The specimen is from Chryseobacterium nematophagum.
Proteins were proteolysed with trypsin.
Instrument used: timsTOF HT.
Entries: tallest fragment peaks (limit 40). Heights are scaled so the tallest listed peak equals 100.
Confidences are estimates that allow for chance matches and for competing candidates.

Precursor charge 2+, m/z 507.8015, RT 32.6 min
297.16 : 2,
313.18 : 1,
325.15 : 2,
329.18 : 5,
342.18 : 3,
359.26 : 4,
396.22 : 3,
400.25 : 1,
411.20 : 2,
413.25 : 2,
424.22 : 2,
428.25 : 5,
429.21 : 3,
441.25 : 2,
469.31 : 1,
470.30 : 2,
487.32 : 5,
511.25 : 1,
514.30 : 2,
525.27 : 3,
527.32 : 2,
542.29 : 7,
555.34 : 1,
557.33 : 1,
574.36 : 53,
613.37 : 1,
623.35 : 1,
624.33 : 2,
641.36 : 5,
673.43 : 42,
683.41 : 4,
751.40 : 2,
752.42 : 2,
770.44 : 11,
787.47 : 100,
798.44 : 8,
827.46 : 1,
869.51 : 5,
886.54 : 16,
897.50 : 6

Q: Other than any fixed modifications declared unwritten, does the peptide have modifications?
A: No.

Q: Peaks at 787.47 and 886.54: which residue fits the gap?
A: Gap of 99.07 observed, consistent with residue mass 99.07 for valine (V).

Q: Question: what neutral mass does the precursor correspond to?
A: 1013.588 Da, which is the difference m/z − 1.00728 multiplied by 2.

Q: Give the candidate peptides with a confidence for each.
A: {"GAVNVSQLVK": 0.99}

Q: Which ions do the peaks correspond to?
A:
325.15: b4-17
329.18: int. SQL
342.18: b4
359.26: y3
413.25: a5
424.22: b5-17
428.25: int. VSQL
429.21: int. NVSQ
441.25: b5
469.31: y4-18
470.30: y4-17
487.32: y4
511.25: b6-17
557.33: y5-17
574.36: y5
673.43: y6
770.44: y7-17
787.47: y7
869.51: y8-17
886.54: y8